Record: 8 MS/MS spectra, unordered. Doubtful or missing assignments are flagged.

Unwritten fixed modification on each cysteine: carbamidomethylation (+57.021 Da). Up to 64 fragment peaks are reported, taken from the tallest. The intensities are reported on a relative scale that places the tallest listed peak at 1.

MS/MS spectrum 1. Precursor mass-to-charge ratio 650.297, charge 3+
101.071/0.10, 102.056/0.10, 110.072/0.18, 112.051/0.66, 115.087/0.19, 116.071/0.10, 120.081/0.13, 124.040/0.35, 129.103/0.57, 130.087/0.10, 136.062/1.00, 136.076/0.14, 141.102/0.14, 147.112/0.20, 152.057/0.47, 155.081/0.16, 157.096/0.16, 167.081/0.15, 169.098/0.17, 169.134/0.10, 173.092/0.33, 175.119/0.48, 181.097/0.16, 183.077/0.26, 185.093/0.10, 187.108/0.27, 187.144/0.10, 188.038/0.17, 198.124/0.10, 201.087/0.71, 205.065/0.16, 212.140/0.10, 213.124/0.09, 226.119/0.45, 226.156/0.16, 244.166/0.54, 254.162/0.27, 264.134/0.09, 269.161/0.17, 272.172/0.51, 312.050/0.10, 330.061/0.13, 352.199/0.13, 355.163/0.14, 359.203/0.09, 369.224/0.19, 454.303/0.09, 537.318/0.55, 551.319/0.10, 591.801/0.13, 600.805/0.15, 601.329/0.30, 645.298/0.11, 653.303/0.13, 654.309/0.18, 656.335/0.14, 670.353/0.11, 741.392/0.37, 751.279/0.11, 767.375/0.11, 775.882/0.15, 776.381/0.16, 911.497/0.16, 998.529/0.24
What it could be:
1. EAVPQEGNGSDRPVST[+79.9663]PK with an M+1 precursor - 0.45
2. EAVPQEGNGSDRPVS[+79.9663]TPK with an M+1 precursor - 0.30
The site of the modification is ambiguous.
Fragment matches, taking the likeliest candidate:
ion	m/z
y1	147.112
y2	244.166
b2	201.087
b6	654.309
y1-H2O	129.103
y1-NH3	130.087
y2-H2O	226.156
y15-H3PO4²⁺	775.882
b2-H2O	183.077
a1	102.056
a2	173.092
immonium Q	101.071
y15-H3PO4²⁺ isotope	776.381

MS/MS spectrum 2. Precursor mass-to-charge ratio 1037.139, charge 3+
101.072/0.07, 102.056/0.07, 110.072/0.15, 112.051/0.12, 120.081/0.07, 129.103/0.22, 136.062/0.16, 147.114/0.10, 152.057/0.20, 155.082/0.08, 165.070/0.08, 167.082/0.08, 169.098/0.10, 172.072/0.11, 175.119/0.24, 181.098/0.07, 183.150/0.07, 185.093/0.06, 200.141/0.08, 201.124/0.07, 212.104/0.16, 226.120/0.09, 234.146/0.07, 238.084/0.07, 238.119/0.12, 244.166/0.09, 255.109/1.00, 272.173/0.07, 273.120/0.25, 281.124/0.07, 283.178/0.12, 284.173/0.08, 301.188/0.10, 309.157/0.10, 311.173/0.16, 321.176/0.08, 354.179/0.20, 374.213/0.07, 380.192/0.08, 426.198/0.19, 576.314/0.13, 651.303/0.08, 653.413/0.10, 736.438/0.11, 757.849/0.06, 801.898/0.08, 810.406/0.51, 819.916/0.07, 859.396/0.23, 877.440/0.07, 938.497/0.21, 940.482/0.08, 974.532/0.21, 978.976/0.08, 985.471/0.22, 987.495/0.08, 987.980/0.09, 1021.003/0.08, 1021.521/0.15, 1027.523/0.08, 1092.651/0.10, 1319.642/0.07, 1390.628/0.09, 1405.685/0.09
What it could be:
1. NGTVPGGVDTAAPGGS[+79.9663]FHSSEQPTTVTTGAAR with an M+2 precursor - 0.60
2. NGTVPGGVDTAAPGGSFHSS[+79.9663]EQPTTVTTGAAR with an M+2 precursor - 0.15
3. NGTVPGGVDTAAPGGSFHS[+79.9663]SEQPTTVTTGAAR with an M+2 precursor - 0.10
The site of the modification is ambiguous.
Protein match: C2H2-type domain-containing protein (NCU04423, Q7RZ51)
Location: 133-164
Fragment matches, taking the likeliest candidate:
ion	m/z
y1	175.119
y4	374.213
y6	576.314
y10	974.532
y14	1405.685
b2	172.072
b3	273.120
y20-H3PO4²⁺	985.471
y21-H3PO4²⁺	1021.003
y28-H3PO4²⁺	1319.642
b3-H2O	255.109
b4-H2O	354.179
int PGG	212.104
int APG	226.120
int VPGG	311.173
int PGGVD	426.198
immonium Q	101.072
immonium E	102.056
immonium H	110.072
immonium F	120.081

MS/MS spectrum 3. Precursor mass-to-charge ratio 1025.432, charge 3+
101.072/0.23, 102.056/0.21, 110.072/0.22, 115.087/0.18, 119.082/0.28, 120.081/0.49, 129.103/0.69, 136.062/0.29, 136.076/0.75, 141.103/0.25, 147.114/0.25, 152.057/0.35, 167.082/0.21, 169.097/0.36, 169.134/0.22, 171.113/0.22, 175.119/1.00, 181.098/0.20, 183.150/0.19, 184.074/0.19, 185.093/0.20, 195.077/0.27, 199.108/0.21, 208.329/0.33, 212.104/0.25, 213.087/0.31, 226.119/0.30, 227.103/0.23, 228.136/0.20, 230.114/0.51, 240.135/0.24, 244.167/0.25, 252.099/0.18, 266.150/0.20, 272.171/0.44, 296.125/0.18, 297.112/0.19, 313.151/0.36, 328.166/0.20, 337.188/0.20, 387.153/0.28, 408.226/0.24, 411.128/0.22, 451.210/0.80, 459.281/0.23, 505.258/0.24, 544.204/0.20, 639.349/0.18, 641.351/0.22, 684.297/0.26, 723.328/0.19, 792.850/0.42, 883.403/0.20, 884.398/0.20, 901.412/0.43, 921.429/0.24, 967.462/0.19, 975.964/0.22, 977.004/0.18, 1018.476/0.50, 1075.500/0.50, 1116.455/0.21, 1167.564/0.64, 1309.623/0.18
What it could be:
1. TQT[+79.9663]PFDN[+0.9840]STTALMPEAPSSDPDDDQRR with an M+1 precursor - 0.30
2. TQT[+79.9663]PFDNSTTALMPEAPSSDPDDDQRR with an M+2 precursor - 0.30
A deamidated peptide is hard to tell from a heavier isotope of the unmodified one.
Fragment matches, taking the likeliest candidate:
ion	m/z
y1	175.119
y3	459.281
y7	901.412
y7²⁺	451.210
y14²⁺	792.850
b2	230.114
b3	411.128
y7-H2O	883.403
b2-H2O	212.104
b2-NH3	213.087
b3-H3PO4	313.151
int PSSD	387.153
immonium Q	101.072
immonium E	102.056
immonium F	120.081

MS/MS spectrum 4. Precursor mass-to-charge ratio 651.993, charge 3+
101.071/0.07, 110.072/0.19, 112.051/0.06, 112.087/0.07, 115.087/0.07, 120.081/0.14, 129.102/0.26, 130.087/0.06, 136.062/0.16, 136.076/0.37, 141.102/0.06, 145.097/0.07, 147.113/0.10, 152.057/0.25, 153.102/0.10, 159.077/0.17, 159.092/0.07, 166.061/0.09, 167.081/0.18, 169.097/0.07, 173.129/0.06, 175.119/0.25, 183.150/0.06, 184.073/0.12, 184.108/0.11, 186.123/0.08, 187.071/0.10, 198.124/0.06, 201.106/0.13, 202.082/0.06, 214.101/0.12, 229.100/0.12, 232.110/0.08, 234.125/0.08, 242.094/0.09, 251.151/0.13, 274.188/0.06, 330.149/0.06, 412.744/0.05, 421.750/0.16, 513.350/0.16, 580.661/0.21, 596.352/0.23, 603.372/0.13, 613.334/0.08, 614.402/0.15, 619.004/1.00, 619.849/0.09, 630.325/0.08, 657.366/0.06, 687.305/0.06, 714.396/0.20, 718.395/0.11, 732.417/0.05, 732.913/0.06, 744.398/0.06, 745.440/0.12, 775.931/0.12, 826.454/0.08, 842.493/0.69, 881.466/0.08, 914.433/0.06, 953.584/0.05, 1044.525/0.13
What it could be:
1. SNS[+79.9663]KSNSINVPMTPIRK with an M+1 precursor - 0.30
2. SNSKSNS[+79.9663]INVPMTPIRK with an M+1 precursor - 0.30
3. SNSKS[+79.9663]NSINVPMTPIRK with an M+1 precursor - 0.25
4. S[+79.9663]NSKSNSINVPMTPIRK with an M+1 precursor - 0.10
The site of the modification is ambiguous.
Protein match: Calcium-transporting ATPase (nca-2, Q1K6I5)
Location: 1310-1326
Fragment matches, taking the likeliest candidate:
ion	m/z
y1	147.113
y4	513.350
y5	614.402
y6	745.440
y7	842.493
y7²⁺	421.750
b2	202.082
y1-H2O	129.102
y1-NH3	130.087
y7-H2O²⁺	412.744
y11-NH3²⁺	619.849
b2-H2O	184.073
b7-H3PO4	687.305
b9-H3PO4	914.433
p-H3PO4³⁺	619.004
int PMT	330.149
immonium R-NH3	112.087

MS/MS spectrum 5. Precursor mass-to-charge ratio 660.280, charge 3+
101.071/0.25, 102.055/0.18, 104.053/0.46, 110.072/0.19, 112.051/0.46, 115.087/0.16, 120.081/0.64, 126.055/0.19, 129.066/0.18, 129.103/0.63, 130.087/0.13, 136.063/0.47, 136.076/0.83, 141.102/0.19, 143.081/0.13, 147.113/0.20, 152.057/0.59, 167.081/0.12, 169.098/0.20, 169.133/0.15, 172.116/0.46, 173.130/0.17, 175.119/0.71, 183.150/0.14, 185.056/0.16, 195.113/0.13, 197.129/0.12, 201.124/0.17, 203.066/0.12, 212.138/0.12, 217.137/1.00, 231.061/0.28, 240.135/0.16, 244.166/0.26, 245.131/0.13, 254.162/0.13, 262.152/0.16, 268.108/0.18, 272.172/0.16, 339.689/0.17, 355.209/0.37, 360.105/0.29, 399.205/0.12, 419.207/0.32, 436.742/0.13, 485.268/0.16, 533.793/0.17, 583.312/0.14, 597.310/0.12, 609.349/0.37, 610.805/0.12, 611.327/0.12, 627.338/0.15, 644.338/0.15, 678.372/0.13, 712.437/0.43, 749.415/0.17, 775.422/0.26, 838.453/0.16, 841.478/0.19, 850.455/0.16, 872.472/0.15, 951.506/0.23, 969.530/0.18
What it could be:
1. MIDDEYYTTAS[+79.9663]PIHSR - 0.60
Fragment matches:
ion	m/z
y1	175.119
y2	262.152
y3	399.205
y5	609.349
b2	245.131
y6-H3PO4	678.372
y6-H3PO4²⁺	339.689
y7-H3PO4	749.415
y8-H3PO4	850.455
y9-H3PO4	951.506
a2	217.137
int DDE	360.105
immonium E	102.055
immonium M	104.053
immonium H	110.072
immonium Y	136.076

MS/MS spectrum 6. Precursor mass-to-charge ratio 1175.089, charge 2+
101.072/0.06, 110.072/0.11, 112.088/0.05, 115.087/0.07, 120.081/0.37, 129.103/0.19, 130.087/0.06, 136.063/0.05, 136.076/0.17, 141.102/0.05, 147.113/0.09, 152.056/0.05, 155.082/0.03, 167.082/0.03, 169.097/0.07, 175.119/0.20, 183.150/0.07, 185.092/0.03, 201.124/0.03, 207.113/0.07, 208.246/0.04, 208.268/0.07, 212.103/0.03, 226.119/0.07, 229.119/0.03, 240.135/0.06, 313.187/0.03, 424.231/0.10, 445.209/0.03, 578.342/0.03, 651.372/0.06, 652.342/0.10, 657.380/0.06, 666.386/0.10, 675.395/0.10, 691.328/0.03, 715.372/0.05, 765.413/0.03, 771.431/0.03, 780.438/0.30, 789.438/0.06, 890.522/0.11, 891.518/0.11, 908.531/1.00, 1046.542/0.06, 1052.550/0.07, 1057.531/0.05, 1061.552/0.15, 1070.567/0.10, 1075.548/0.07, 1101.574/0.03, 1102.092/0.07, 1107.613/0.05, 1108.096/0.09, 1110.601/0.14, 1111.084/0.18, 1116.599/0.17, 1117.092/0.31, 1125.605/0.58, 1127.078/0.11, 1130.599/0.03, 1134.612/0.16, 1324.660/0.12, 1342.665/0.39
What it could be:
1. EGLYLDIDRPST[+79.9663]PPGGIRPSK with an M+1 precursor - 0.85
Modified residues: phosphorylation on T12
Monoisotopic mass: 2347.1573 Da
Intensity explained: 50%
Protein match: IEC3 subunit of the Ino80 complex, chromatin re-modelling-domain-containing protein (NCU03858, Q7RW76)
Location: 128-148
Fragment matches:
ion	m/z
y1	147.113
y9	908.531
y13²⁺	715.372
b6	691.328
b9	1075.548
y1-H2O	129.103
y1-NH3	130.087
y3-H2O	313.187
y9-H2O	890.522
y9-NH3	891.518
y13-H3PO4²⁺	666.386
y15-H3PO4²⁺	780.438
b4-H2O	445.209
b9-H2O	1057.531
b12-H3PO4	1342.665
b20-H3PO4²⁺	1052.550
p-H3PO4²⁺	1125.605
int PG	155.082
int PS-H2O	167.082
int PS	185.092
int LD-CO	201.124
int PGG	212.103
int LD	229.119
int PPGGIR	578.342
immonium R-NH3	112.088
immonium Y	136.076

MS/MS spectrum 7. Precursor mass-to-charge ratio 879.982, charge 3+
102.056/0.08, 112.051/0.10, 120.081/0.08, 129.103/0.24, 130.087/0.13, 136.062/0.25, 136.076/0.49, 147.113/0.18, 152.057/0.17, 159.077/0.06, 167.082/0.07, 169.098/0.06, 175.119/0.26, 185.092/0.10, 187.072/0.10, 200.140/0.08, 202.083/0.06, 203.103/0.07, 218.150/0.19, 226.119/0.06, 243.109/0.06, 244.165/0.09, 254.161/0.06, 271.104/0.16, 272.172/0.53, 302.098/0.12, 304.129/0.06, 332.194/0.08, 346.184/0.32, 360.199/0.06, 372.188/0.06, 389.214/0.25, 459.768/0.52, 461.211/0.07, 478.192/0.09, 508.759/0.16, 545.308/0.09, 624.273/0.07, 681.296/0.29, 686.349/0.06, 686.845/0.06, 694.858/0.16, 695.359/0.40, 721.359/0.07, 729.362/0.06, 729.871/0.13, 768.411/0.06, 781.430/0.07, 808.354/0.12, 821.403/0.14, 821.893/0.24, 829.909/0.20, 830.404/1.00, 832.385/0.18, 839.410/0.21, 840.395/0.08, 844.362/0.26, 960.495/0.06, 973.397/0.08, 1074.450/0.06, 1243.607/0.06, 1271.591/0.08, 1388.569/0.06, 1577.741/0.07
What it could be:
1. SSGYT[+79.9663]PDGGYS[+79.9663]ETTTEYGYDGNR with an M+1 precursor - 0.15
2. SSGYT[+79.9663]PDGGYSET[+79.9663]TTEYGYDGNR with an M+1 precursor - 0.10
3. SSGYT[+79.9663]PDGGYSETT[+79.9663]TEYGYDGNR with an M+1 precursor - 0.10
4. SSGYT[+79.9663]PDGGY[+79.9663]SETTTEYGYDGNR with an M+1 precursor - 0.05
The site of the modification is ambiguous.
Fragment matches, taking the likeliest candidate:
ion	m/z
y1	175.119
y3	346.184
y4	461.211
y5	624.273
y6	681.296
y7	844.362
y8	973.397
y9	1074.450
y5-NH3²⁺	304.129
y12-NH3	1388.569
b5-H3PO4	478.192
immonium E	102.056
immonium Y	136.076

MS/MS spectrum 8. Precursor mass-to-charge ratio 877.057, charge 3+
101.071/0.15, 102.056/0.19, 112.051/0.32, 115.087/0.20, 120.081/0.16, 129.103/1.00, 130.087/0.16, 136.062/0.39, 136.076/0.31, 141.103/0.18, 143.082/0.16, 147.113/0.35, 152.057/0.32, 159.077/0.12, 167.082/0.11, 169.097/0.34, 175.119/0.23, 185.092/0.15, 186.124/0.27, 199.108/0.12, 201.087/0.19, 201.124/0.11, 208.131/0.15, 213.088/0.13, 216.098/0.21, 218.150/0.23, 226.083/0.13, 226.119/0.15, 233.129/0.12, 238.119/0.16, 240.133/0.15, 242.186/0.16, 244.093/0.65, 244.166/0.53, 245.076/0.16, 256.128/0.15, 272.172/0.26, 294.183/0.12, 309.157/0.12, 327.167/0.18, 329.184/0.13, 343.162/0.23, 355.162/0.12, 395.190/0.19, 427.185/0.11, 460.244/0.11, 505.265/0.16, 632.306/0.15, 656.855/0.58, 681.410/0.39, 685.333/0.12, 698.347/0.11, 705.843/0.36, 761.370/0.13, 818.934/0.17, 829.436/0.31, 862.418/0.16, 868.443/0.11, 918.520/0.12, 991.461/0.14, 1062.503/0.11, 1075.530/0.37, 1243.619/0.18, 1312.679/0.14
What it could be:
1. AATETTDEKAPAS[+79.9663]AAAAETATESEPK with an M+1 precursor - 0.40
2. AAT[+79.9663]ETTDEKAPASAAAAETATESEPK with an M+1 precursor - 0.25
3. AATET[+79.9663]TDEKAPASAAAAETATESEPK with an M+1 precursor - 0.15
4. AATETT[+79.9663]DEKAPASAAAAETATESEPK with an M+1 precursor - 0.10
The site of the modification is ambiguous.
Protein match: SAP domain-containing protein (NCU11259, A7UWA9)
Location: 76-101
Fragment matches, taking the likeliest candidate:
ion	m/z
y1	147.113
y2	244.166
y4	460.244
y7	761.370
y8	862.418
y9	991.461
y10	1062.503
b2	143.082
y1-H2O	129.103
y1-NH3	130.087
b3-H2O	226.119
b4-H2O	355.162
a2	115.087
immonium E	102.056

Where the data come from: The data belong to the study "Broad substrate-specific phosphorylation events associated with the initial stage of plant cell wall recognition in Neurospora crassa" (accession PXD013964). Sample: Neurospora crassa. The protease here was trypsin. The mass spectrometer was Q Exactive.